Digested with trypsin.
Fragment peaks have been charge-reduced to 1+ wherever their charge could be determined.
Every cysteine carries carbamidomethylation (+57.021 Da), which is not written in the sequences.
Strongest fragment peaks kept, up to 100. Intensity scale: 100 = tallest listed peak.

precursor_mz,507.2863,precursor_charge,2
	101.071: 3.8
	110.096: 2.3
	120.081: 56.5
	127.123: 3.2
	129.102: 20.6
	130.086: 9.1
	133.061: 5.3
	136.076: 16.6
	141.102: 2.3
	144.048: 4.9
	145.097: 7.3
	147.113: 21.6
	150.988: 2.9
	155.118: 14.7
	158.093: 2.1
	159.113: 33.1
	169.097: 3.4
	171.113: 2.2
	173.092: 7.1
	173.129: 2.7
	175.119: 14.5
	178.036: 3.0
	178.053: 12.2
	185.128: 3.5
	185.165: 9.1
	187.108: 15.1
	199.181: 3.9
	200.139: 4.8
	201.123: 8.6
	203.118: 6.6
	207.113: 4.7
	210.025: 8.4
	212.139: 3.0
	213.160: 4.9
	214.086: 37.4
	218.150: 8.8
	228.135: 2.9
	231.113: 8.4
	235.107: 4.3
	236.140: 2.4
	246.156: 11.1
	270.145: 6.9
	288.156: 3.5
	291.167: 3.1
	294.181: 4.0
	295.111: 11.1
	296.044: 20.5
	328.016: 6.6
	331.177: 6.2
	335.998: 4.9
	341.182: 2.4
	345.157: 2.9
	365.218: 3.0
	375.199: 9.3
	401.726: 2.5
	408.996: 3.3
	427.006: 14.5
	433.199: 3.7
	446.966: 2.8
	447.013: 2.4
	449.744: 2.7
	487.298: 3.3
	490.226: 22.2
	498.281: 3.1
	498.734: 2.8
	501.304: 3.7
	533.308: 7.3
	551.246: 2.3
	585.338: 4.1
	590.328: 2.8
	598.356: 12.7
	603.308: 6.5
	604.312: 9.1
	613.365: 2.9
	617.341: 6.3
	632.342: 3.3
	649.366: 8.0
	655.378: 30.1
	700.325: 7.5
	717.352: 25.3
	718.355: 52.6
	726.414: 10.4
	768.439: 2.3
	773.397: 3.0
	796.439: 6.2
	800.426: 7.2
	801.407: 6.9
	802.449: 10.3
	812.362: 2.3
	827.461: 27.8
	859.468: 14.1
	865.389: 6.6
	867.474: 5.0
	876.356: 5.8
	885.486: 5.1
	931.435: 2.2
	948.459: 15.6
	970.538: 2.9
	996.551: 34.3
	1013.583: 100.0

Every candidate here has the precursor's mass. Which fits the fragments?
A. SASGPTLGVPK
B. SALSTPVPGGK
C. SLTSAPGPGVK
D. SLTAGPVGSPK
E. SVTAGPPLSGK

Option E: SVTAGPPLSGK. Ion matches (b and y): 2 for A, 3 for B, 3 for C, 3 for D and 9 for E.

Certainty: 99%
What each peak is: a2 (159.113), y7 (655.378), y9 (827.461), y1 (147.113), y1-H2O (129.102), b2 (187.108), y6 (598.356), y8 (726.414), y1-NH3 (130.086), b3-H2O (270.145), y5 (501.304), b3 (288.156), b2-H2O (169.097), y3 (291.167), parent-H2O++ (498.281), b4-H2O (341.182)